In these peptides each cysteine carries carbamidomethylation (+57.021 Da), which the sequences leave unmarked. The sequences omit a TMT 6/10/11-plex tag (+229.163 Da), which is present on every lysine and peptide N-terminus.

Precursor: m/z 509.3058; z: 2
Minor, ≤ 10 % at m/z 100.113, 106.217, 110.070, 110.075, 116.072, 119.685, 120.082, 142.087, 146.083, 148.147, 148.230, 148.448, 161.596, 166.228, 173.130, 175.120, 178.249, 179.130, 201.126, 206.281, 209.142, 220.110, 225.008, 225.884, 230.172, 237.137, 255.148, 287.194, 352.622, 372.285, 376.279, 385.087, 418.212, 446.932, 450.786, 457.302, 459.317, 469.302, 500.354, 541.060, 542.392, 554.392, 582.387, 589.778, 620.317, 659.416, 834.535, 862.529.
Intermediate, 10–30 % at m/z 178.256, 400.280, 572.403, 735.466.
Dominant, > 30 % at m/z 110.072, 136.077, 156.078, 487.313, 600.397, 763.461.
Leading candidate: GLSLYVH (prob. 98%)
Mods: only the fixed ones
Calculated mass: 1016.5858 Da
Explained intensity: 86%
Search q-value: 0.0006
Protein: Immunoglobulin I-set domain protein (Dhaf_0496, B8FU14)
Protein positions: 485-491
Precursor neutral mass: 1016.597 Da
Termini: one end was not made by the enzyme
Ions assigned: 156.078 [y1] | 600.397 [b4] | 487.313 [b3] | 763.461 [b5] | 110.072 [H immonium] | 136.077 [Y immonium] | 572.403 [a4] | 735.466 [a5] | 400.280 [b2] | 255.148 [y2] | 582.387 [b4-H2O] | 230.172 [cleaved tag] | 372.285 [a2] | 469.302 [b3-H2O] | 287.194 [b1] | 459.317 [a3] | 237.137 [y2-H2O] | 834.535 [a6] | 862.529 [b6] | 173.130 [internal LS-CO] | 418.212 [y3] | 201.126 [internal LS]

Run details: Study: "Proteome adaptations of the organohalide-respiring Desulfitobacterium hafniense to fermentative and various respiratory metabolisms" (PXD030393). Species sampled: Desulfitobacterium hafniense DCB-2. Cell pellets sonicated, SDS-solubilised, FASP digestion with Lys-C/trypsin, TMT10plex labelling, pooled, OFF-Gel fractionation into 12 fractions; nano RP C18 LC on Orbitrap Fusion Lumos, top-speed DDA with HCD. Conditions of this sample: strain: DCB-2; material: cells; extract: OFF-Gel peptide fraction; fraction: 10. Peptides were generated by digestion with trypsin. Instrument used: Orbitrap Fusion Lumos. Fragmentation used: HCD.